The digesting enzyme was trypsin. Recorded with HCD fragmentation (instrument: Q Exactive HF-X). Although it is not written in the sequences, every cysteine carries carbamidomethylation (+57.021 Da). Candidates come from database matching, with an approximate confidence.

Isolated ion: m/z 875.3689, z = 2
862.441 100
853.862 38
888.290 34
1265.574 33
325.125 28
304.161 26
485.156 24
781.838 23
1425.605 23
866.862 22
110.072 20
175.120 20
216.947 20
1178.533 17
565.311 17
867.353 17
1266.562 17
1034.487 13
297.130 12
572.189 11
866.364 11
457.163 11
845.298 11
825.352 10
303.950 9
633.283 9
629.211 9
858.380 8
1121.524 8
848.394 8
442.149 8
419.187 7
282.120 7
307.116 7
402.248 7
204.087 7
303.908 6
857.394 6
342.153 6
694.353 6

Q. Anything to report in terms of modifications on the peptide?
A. Yes, list carbamylation on the N-terminus.

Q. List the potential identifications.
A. [Carbamyl]-GSHCSGSGDPAEYNLR
Confidence in the match: 90%

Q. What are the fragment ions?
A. 110.072: immonium H; 175.120: y1; 297.130: a3; 307.116: b3-18; 325.125: b3; 402.248: y3; 442.149: int HCSG; 457.163: a4; 485.156: b4; 565.311: y4; 572.189: b5; 629.211: b6; 694.353: y5; 781.838: y14^2+; 825.352: y15^2+; 862.441: y7; 866.364: precursor-18^2+; 866.862: precursor-17^2+; 888.290: b9; 1034.487: y9; 1121.524: y10; 1178.533: y11; 1265.574: y12; 1425.605: y13

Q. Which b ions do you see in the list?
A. b3, b4, b5, b6 and b9.